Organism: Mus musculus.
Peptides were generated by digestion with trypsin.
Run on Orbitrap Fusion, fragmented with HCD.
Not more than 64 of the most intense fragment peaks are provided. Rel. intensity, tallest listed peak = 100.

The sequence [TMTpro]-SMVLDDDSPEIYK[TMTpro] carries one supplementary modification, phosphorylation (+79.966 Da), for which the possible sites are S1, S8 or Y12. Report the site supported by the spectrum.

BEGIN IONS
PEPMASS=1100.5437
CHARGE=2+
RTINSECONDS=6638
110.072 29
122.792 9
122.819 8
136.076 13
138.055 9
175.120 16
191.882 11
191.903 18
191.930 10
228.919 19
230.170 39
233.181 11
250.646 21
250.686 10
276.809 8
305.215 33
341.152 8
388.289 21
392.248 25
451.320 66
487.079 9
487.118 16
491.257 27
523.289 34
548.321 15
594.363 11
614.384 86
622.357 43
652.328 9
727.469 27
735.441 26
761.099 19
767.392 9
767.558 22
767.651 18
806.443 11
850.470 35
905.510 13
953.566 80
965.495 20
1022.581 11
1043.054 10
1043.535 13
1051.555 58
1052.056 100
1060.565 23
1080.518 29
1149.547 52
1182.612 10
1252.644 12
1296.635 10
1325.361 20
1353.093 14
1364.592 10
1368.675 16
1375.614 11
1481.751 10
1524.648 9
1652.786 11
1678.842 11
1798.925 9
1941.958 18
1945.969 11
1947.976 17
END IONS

The observation of y2 at 614.384, y3 at 727.469 and y5 at 953.566 is consistent with S8 and inconsistent with Y12. S8 accounts for b2 at 523.289, b3 at 622.357 and b5 at 850.470, which S1 cannot do. The modified site is S8, giving [TMTpro]-SMVLDDDS[Phospho]PEIYK[TMTpro].

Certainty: 0.99
Fragment assignments: [(136.076, "imm(Y)"), (305.215, "tag ion"), (392.248, "b1"), (451.320, "y1"), (523.289, "b2"), (594.363, "a3"), (614.384, "y2"), (622.357, "b3"), (727.469, "y3"), (735.441, "b4"), (850.470, "b5"), (953.566, "y5"), (965.495, "b6"), (1022.581, "y6-H3PO4"), (1051.555, "p-H3PO4++"), (1052.056, "p-H3PO4++ 13C"), (1080.518, "b7"), (1149.547, "b8-H3PO4"), (1252.644, "y8-H3PO4")]